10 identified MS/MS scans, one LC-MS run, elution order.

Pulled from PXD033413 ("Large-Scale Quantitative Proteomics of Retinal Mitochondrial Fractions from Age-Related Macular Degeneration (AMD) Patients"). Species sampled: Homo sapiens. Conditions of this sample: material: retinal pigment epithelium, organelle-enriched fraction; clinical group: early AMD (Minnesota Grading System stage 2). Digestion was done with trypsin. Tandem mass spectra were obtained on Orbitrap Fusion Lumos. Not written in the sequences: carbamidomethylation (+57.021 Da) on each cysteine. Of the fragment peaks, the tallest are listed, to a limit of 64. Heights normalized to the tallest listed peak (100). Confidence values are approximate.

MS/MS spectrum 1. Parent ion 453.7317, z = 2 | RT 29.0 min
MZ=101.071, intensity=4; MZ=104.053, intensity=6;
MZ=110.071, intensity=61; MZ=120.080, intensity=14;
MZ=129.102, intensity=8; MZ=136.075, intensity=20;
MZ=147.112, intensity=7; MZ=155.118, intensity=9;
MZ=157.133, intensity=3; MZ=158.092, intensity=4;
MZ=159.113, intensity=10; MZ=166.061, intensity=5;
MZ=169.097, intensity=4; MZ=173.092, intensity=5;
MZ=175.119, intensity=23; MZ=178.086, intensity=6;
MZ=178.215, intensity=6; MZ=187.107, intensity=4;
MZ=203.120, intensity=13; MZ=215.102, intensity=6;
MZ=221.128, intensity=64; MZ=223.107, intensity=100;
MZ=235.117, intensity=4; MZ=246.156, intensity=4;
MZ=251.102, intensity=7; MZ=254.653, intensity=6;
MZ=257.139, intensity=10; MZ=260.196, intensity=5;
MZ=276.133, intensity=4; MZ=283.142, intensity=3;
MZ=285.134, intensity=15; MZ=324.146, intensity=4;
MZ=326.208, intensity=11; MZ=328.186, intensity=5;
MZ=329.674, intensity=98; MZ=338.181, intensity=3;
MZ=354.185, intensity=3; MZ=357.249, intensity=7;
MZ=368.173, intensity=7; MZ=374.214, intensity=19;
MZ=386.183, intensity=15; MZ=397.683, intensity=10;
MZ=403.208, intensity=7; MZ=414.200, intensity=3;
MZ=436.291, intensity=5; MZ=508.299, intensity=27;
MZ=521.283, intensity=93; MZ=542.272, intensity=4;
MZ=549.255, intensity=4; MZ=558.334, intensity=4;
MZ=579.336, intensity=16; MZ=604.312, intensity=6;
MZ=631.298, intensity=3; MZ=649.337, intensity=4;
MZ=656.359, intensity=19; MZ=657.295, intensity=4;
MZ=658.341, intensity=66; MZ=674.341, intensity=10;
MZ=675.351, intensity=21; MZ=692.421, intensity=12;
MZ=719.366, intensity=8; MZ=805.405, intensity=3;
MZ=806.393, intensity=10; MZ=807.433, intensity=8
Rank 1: TFHFQAR
Confidence: very high
Theoretical neutral mass: 905.4508 Da
Explained intensity: 53%
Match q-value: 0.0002
Identified fragments: [(175.119, "y1"), (246.156, "y2"), (374.214, "y3"), (521.283, "y4"), (658.341, "y5"), (329.674, "y5^2"), (805.405, "y6"), (403.208, "y6^2"), (386.183, "b3"), (158.092, "y1-NH3"), (368.173, "b3-H2O"), (221.128, "a2"), (257.139, "internal-FH-CO"), (276.133, "internal-FQ"), (285.134, "internal-FH"), (101.071, "imm. Q"), (110.071, "imm. H"), (120.080, "imm. F")]

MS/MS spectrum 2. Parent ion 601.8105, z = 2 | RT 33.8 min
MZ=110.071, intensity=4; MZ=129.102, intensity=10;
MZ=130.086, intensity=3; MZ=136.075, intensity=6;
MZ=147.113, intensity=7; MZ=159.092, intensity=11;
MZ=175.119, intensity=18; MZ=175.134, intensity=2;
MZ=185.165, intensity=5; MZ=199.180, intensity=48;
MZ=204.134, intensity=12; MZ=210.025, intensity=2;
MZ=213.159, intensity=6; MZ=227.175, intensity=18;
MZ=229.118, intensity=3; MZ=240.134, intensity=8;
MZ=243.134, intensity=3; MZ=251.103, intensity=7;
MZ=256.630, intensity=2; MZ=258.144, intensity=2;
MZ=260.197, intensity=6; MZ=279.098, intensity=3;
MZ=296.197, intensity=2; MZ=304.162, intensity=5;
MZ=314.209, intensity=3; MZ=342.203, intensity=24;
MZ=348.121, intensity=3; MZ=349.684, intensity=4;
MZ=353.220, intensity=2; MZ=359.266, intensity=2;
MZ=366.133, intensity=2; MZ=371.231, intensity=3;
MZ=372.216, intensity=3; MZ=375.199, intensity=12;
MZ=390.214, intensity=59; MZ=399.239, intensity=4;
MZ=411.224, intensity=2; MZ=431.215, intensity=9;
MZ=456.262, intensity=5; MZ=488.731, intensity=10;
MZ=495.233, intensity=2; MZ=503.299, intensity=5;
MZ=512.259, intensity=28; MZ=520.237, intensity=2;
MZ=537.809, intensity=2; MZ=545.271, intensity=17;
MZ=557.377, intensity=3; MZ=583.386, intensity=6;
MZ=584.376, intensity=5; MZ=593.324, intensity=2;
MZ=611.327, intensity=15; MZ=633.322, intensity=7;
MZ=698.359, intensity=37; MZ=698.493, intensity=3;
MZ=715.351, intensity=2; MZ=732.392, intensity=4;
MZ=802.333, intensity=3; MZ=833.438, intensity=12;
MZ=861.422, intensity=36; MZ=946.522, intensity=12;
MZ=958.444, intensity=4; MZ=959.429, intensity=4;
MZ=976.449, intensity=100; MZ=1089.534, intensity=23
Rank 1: ILDYSVHAER
Confidence: very high
Theoretical neutral mass: 1201.6091 Da
Explained intensity: 65%
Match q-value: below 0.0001
Identified fragments: [(175.119, "y1"), (304.162, "y2"), (375.199, "y3"), (512.259, "y4"), (611.327, "y5"), (698.359, "y6"), (349.684, "y6^2"), (861.422, "y7"), (431.215, "y7^2"), (976.449, "y8"), (488.731, "y8^2"), (1089.534, "y9"), (545.271, "y9^2"), (227.175, "b2"), (342.203, "b3"), (495.233, "y4-NH3"), (958.444, "y8-H2O"), (959.429, "y8-NH3"), (199.180, "a2"), (314.209, "a3"), (229.118, "internal-LD"), (251.103, "internal-YS"), (279.098, "internal-DY"), (110.071, "imm. H"), (136.075, "imm. Y")]

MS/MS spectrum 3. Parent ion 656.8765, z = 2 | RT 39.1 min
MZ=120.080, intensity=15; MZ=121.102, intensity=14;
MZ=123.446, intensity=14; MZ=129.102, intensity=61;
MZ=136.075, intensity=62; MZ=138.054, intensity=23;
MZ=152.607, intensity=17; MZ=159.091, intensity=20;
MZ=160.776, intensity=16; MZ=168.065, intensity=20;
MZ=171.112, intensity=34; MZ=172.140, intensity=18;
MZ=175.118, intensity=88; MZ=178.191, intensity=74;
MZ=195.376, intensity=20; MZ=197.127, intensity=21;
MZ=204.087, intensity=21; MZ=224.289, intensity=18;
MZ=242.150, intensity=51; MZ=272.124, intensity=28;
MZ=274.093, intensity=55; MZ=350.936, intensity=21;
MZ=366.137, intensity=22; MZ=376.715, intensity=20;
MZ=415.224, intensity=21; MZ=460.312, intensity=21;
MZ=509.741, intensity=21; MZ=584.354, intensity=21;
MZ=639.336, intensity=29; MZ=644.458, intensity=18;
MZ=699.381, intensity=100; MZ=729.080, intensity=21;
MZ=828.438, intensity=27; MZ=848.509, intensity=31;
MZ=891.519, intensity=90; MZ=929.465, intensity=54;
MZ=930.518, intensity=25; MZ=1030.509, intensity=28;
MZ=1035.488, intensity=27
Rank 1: GLAYPARPAQLR
Confidence: high
Theoretical neutral mass: 1311.7412 Da
Explained intensity: 27%
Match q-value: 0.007
Identified fragments: [(175.118, "y1"), (584.354, "y5"), (171.112, "b2"), (242.150, "b3"), (891.519, "y8-NH3"), (136.075, "imm. Y")]

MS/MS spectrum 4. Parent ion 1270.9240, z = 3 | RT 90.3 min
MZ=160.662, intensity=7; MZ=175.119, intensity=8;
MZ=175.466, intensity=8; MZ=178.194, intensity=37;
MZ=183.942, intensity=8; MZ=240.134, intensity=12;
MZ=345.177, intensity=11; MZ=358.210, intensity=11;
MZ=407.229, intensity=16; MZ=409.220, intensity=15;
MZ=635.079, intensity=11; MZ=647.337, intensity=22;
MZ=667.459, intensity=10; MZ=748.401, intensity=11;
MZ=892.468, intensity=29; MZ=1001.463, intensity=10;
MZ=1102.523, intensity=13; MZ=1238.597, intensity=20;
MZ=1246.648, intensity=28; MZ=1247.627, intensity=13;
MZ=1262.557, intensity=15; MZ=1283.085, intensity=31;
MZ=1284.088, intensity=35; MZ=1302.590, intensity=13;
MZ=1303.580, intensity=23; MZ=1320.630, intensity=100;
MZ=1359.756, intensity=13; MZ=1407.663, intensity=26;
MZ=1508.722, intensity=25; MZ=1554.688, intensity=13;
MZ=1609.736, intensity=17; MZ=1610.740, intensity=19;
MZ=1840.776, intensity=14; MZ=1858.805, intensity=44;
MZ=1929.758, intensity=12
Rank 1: KPLFFDGSPEKPPEDDSDSLTTSPSSSSLDTWGAGR
Confidence: high
Theoretical neutral mass: 3809.7544 Da
Explained intensity: 52%
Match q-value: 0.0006
Identified fragments: [(175.119, "y1"), (647.337, "y6"), (1320.630, "y13"), (1407.663, "y14"), (1508.722, "y15"), (1609.736, "y16"), (1283.085, "y25^2"), (748.401, "b6"), (892.468, "b8"), (1246.648, "b11"), (1001.463, "b18^2"), (1302.590, "y13-H2O"), (1303.580, "y13-NH3"), (1610.740, "y16 iso1")]

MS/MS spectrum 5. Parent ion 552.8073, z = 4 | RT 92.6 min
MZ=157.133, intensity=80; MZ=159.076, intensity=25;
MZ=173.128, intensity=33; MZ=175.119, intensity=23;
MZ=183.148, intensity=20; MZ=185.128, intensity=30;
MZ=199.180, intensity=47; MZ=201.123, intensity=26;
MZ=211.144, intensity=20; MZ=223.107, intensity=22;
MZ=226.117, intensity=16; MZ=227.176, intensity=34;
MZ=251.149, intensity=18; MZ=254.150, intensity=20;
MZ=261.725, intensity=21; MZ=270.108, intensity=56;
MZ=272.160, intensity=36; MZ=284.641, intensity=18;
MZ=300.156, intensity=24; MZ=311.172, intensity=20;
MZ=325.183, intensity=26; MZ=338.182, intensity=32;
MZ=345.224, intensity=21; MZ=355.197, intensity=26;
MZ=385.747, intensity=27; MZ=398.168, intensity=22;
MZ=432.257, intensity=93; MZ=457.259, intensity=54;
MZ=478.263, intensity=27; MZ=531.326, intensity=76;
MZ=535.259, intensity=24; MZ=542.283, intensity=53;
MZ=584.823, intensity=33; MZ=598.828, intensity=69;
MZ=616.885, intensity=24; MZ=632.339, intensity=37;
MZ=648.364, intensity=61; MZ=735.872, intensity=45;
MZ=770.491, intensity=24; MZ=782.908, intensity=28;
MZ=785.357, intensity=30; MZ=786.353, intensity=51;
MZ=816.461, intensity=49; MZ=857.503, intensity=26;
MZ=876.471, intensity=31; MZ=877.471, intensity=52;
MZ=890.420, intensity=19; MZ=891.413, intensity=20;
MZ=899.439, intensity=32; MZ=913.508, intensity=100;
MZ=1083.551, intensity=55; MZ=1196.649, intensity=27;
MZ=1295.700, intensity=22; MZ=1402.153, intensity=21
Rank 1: KWRPIASDEIVPGDIVSIGR
Confidence: high
Theoretical neutral mass: 2207.2063 Da
Explained intensity: 44%
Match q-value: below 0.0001
Identified fragments: [(175.119, "y1"), (345.224, "y3"), (432.257, "y4"), (531.326, "y5"), (816.461, "y8"), (913.508, "y9"), (457.259, "y9^2"), (1083.551, "b9"), (542.283, "b9^2"), (1196.649, "b10"), (598.828, "b10^2"), (1295.700, "b11"), (648.364, "b11^2"), (782.908, "b14^2"), (254.150, "internal-VPG"), (270.108, "internal-PGD"), (272.160, "internal-IAS")]

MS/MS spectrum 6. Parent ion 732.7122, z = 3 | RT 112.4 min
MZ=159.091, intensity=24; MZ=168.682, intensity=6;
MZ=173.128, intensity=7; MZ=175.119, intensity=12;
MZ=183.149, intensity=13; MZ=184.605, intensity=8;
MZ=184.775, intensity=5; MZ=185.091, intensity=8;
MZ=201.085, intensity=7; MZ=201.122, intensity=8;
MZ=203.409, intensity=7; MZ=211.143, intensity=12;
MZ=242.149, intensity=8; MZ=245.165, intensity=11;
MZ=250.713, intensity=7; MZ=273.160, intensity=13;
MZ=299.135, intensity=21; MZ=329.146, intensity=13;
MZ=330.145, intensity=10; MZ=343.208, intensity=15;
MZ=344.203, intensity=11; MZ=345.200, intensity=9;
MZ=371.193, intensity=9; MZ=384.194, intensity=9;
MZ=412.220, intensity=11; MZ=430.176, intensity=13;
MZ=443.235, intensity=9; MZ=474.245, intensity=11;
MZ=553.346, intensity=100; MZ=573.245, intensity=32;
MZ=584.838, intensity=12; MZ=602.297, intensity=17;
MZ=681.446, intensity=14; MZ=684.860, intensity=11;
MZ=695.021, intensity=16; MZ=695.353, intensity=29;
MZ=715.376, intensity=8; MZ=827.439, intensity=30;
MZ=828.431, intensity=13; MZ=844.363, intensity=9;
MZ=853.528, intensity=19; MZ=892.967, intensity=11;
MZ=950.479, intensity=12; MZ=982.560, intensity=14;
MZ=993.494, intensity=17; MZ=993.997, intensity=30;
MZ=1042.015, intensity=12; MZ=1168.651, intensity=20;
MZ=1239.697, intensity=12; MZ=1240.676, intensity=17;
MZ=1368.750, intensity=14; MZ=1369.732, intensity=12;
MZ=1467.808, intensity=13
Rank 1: IPSNMWVEAWETAKPIPAR
Confidence: very high
Theoretical neutral mass: 2195.1197 Da
Explained intensity: 65%
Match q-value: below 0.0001
Identified fragments: [(175.119, "y1"), (343.208, "y3"), (553.346, "y5"), (681.446, "y6"), (853.528, "y8"), (982.560, "y9"), (1168.651, "y10"), (584.838, "y10^2"), (1239.697, "y11"), (1368.750, "y12"), (684.860, "y12^2"), (1467.808, "y13"), (827.439, "y14^2"), (892.967, "y15^2"), (993.494, "y17^2"), (1042.015, "y18^2"), (695.021, "y18^3"), (211.143, "b2"), (412.220, "b4"), (183.149, "a2"), (185.091, "internal-PS"), (201.085, "internal-EA"), (299.135, "internal-PSN"), (430.176, "internal-PSNM"), (159.091, "imm. W"), (695.353, "y18^3 iso1"), (993.997, "y17^2 iso1")]

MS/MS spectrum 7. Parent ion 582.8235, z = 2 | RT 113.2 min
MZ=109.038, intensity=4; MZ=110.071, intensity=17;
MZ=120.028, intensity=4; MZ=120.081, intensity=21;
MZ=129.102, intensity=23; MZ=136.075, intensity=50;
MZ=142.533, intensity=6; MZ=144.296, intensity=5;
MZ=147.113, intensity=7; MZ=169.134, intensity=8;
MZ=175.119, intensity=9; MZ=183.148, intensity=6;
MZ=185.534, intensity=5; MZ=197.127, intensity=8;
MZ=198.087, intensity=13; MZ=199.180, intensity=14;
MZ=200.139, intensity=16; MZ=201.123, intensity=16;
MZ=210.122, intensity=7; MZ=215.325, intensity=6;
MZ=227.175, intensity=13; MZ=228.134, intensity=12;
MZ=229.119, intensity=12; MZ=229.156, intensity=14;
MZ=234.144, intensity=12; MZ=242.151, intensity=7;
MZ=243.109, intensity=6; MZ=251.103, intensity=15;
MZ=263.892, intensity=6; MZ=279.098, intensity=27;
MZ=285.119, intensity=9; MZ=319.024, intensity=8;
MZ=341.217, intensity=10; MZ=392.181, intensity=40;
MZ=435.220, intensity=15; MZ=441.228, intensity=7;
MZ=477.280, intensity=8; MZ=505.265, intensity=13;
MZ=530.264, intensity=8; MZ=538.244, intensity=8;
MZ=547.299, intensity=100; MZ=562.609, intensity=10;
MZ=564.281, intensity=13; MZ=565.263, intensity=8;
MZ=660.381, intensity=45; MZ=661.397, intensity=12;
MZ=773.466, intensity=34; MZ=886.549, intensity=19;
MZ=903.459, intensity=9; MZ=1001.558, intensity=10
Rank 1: YDLLIPQFR
Confidence: very high
Theoretical neutral mass: 1163.6339 Da
Explained intensity: 57%
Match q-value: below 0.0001
Identified fragments: [(175.119, "y1"), (547.299, "y4"), (660.381, "y5"), (773.466, "y6"), (886.549, "y7"), (279.098, "b2"), (392.181, "b3"), (505.265, "b4"), (251.103, "a2"), (199.180, "internal-LL-CO"), (201.123, "internal-DL-CO"), (227.175, "internal-LL"), (229.119, "internal-DL"), (120.081, "imm. F"), (136.075, "imm. Y")]

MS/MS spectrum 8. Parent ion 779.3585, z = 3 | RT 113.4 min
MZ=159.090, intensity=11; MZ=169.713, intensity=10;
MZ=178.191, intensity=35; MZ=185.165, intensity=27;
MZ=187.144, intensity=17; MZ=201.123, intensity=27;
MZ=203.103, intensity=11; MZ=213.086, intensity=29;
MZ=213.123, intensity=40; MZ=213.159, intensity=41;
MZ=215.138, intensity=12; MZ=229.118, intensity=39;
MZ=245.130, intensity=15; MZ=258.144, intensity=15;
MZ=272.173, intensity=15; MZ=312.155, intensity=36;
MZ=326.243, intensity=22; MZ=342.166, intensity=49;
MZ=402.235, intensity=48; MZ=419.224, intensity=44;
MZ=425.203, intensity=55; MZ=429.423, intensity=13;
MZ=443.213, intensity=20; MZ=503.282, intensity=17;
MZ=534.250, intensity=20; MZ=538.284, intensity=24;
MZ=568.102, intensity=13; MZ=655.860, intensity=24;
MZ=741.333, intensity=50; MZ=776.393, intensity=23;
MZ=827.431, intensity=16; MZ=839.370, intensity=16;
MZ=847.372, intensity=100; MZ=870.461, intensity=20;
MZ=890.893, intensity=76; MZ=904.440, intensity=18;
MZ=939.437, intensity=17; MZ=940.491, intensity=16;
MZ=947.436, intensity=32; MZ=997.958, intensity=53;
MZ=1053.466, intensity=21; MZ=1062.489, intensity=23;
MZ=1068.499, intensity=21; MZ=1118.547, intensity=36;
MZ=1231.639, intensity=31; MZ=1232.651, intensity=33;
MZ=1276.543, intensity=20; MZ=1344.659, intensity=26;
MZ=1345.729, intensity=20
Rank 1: [Acetyl]-AVETLSPDWEFDRVDDGSQK
Confidence: high
Theoretical neutral mass: 2335.0604 Da
Explained intensity: 55%
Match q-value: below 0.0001
Identified fragments: [(419.224, "y4"), (534.250, "y5"), (904.440, "y8"), (741.333, "y12^2"), (847.372, "y14^2"), (890.893, "y15^2"), (947.436, "y16^2"), (997.958, "y17^2"), (1062.489, "y18^2"), (213.123, "b2"), (342.166, "b3"), (443.213, "b4"), (258.144, "y2-NH3"), (1053.466, "y18-H2O^2"), (425.203, "b4-H2O"), (538.284, "b5-H2O"), (187.144, "internal-TL-CO"), (201.123, "internal-LS"), (213.086, "internal-PD"), (215.138, "internal-TL"), (229.118, "internal-VE"), (159.090, "imm. W")]

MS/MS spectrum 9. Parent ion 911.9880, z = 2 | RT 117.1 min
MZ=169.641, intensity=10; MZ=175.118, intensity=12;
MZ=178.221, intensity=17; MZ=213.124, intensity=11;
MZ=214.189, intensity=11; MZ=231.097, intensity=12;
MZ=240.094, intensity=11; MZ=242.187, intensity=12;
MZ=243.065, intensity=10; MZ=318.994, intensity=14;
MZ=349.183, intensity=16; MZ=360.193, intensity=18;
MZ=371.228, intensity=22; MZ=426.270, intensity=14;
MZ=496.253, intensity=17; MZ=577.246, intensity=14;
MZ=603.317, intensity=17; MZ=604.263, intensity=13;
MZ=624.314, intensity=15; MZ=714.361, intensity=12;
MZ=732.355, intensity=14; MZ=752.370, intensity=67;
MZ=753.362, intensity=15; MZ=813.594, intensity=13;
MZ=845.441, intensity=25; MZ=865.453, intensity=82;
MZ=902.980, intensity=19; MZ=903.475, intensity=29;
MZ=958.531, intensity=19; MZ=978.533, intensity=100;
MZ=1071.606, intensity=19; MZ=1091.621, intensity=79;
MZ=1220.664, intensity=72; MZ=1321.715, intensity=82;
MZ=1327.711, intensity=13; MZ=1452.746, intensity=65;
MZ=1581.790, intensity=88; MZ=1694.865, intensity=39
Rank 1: KLEMTELLLQQFSSR
Confidence: very high
Theoretical neutral mass: 1821.9659 Da
Explained intensity: 86%
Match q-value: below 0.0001
Identified fragments: [(175.118, "y1"), (349.183, "y3"), (496.253, "y4"), (624.314, "y5"), (752.370, "y6"), (865.453, "y7"), (978.533, "y8"), (1091.621, "y9"), (1220.664, "y10"), (1321.715, "y11"), (1452.746, "y12"), (1581.790, "y13"), (1694.865, "y14"), (242.187, "b2"), (371.228, "b3"), (603.317, "b5"), (732.355, "b6"), (845.441, "b7"), (958.531, "b8"), (1071.606, "b9"), (1327.711, "b11"), (714.361, "b6-H2O"), (214.189, "a2"), (902.980, "prec-H2O^2"), (903.475, "prec-NH3^2"), (231.097, "internal-TE")]

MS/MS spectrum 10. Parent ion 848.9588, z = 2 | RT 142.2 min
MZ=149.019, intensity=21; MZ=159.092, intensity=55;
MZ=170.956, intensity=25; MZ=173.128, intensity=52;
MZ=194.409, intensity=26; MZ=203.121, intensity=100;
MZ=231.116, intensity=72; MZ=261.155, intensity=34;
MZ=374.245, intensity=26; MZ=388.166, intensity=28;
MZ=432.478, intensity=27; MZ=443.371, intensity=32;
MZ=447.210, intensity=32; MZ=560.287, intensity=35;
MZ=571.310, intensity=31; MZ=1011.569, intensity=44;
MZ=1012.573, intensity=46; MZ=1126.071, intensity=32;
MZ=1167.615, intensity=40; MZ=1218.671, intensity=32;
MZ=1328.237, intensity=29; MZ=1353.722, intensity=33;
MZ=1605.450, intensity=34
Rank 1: MVLSVFSPYWLINK
Confidence: high
Theoretical neutral mass: 1695.9058 Da
Explained intensity: 45%
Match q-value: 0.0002
Identified fragments: [(261.155, "y2"), (374.245, "y3"), (1167.615, "y9"), (1353.722, "y11"), (231.116, "b2"), (203.121, "a2"), (560.287, "internal-PYWL"), (159.092, "imm. W")]